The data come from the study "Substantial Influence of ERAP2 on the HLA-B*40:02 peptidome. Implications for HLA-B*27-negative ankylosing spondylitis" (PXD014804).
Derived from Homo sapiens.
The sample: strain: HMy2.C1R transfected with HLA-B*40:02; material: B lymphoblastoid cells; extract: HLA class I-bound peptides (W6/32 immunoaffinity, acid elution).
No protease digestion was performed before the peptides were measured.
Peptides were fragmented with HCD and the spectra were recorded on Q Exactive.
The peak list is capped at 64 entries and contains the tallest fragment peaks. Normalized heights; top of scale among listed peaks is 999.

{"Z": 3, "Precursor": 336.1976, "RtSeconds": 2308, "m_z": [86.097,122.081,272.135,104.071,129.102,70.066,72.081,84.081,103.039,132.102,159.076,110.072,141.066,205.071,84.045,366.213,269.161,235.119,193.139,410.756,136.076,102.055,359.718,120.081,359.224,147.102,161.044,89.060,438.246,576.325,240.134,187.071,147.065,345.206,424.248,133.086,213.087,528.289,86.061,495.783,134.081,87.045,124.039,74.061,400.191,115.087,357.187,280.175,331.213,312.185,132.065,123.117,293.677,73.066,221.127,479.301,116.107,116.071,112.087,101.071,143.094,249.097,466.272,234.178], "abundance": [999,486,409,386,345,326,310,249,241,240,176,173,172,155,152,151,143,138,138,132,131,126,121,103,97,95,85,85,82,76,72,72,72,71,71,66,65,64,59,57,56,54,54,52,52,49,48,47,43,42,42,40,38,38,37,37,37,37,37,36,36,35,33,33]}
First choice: RDQKLPHL (confidence 0.99)
PTMs: none
Calculated monoisotopic mass: 1005.5720 Da
Protein match: Trifunctional purine biosynthetic protein adenosine-3 (GART, P22102)
Protein's organism: Homo sapiens
Observed mass: 1005.571 Da
Stretches of unproven order: R1-D2
Fragment assignments:
70.07  imm. P
84.05  imm. Q-NH3
84.08  imm. K-NH3
86.10  imm. L/I
101.07  imm. Q
110.07  imm. H
112.09  imm. R-NH3
132.10  y1
269.16  y2
272.14  b2
312.19  b5-H2O^2
359.72  y6-NH3^2
366.21  y3
400.19  b3
438.25  b7^2
479.30  y4
528.29  b4